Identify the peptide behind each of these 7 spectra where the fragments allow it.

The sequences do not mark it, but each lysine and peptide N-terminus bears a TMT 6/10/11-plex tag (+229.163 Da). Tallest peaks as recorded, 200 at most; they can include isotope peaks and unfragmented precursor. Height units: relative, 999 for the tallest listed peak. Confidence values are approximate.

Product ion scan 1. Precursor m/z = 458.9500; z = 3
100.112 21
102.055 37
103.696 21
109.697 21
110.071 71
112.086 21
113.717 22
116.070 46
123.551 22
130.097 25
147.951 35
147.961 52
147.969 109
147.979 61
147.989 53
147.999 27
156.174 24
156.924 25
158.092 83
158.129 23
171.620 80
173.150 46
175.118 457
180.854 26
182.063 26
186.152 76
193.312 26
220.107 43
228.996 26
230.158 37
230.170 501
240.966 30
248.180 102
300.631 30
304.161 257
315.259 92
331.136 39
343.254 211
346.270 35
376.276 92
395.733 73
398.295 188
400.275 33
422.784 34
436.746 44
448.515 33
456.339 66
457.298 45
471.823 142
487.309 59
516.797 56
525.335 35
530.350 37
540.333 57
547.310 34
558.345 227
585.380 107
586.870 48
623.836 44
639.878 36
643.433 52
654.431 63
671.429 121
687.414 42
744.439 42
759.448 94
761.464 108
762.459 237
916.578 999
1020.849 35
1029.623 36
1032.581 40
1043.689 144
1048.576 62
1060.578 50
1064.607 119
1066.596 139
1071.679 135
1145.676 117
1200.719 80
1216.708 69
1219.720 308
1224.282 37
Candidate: LIEKEER [leaning, 75%]
Ion assignments: imm E = 102.06, imm R-NH3 = 112.09, y1-NH3 = 158.09, y1 = 175.12, tag ion = 230.17, y2 = 304.16, a1 = 315.26, b1 = 343.25, y4++ = 395.73, b2 = 456.34, b4++ = 471.82, y6++ = 516.80, b3 = 585.38, y6 = 1032.58, a5 = 1043.69, b5 = 1071.68, b6 = 1200.72

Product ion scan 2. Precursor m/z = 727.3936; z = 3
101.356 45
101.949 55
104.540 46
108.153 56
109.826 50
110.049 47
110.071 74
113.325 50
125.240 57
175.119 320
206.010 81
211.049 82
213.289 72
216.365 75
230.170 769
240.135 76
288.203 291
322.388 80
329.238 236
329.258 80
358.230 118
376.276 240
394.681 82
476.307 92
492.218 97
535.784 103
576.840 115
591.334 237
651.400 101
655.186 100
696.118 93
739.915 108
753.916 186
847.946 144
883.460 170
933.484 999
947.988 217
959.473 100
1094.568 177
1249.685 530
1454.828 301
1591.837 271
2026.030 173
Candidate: no peptide assigned

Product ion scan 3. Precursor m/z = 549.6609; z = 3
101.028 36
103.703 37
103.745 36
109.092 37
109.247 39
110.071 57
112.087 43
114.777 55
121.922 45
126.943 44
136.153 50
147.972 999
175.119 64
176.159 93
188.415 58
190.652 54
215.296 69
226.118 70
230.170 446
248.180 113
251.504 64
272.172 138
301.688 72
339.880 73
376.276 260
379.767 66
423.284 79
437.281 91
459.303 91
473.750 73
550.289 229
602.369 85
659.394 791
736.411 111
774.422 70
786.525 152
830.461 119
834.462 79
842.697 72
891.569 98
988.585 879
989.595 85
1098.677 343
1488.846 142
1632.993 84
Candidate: none found

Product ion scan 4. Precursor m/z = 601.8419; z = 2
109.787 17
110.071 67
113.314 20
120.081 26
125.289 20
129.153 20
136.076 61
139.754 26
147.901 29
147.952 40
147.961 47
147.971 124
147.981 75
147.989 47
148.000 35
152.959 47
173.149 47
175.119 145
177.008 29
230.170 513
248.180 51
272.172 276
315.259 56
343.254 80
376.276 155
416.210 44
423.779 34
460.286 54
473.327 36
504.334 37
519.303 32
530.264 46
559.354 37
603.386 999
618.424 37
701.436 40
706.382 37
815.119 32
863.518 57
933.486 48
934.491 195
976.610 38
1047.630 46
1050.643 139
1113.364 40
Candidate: unknown

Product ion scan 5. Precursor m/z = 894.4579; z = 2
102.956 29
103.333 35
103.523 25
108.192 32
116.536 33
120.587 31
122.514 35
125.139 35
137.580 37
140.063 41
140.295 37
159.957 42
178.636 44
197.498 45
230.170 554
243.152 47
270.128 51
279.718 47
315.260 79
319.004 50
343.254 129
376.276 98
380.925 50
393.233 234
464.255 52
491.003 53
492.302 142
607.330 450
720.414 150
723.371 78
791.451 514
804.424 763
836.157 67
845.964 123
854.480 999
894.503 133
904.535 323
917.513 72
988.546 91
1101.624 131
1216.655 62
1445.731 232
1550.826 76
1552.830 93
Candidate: no peptide assigned

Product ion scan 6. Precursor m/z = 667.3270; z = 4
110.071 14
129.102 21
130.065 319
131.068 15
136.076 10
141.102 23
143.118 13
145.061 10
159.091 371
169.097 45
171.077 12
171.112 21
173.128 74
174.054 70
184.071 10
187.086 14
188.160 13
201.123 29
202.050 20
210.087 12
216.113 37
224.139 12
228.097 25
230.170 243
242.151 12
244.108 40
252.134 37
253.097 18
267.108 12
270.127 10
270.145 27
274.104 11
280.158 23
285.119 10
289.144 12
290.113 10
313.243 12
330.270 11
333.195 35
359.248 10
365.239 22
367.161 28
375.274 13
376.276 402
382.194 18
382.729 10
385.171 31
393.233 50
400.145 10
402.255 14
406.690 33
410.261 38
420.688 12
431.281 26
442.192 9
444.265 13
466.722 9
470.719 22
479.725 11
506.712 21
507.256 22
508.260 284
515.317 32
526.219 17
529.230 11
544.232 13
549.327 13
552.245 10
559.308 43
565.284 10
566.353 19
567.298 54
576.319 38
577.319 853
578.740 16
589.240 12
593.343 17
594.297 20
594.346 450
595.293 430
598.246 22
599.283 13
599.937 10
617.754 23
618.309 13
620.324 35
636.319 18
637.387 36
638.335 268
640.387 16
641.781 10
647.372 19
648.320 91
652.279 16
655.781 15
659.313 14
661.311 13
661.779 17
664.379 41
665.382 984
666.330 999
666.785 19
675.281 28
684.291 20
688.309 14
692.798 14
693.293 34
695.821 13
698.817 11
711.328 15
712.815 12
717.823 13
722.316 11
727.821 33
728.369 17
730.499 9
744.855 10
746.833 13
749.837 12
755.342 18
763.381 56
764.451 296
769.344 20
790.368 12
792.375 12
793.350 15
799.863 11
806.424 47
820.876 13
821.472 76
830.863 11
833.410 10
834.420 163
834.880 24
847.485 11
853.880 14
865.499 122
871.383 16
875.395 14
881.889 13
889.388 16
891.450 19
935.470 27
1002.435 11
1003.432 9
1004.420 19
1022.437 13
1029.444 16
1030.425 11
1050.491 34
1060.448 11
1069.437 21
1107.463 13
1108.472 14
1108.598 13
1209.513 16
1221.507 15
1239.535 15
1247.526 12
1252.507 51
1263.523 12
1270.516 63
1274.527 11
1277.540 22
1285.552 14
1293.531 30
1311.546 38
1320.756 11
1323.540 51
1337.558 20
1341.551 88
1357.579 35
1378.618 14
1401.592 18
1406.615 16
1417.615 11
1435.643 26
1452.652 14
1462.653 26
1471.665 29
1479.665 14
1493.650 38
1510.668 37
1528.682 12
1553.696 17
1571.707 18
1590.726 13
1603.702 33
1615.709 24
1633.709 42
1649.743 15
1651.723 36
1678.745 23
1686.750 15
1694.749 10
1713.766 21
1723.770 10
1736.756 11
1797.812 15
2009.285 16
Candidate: unassigned

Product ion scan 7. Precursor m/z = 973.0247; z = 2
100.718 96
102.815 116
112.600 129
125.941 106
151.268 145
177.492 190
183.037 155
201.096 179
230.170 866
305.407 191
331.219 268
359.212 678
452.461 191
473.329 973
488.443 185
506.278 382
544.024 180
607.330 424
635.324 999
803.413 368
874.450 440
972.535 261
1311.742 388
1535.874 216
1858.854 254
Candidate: EFEPAAVGGGAEQPK [fairly confident, 95%]
Ion assignments: tag ion = 230.17, a1 = 331.22, b1 = 359.21, y2 = 473.33, b2 = 506.28, b3 = 635.32, b5 = 803.41, b6 = 874.45

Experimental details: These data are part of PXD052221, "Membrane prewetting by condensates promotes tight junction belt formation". The sample under study is from Canis lupus familiaris. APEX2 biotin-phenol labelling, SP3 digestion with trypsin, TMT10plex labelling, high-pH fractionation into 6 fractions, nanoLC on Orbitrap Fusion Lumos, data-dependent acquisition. The protease used was trypsin. The mass spectrometer used for acquisition was Orbitrap Fusion Lumos.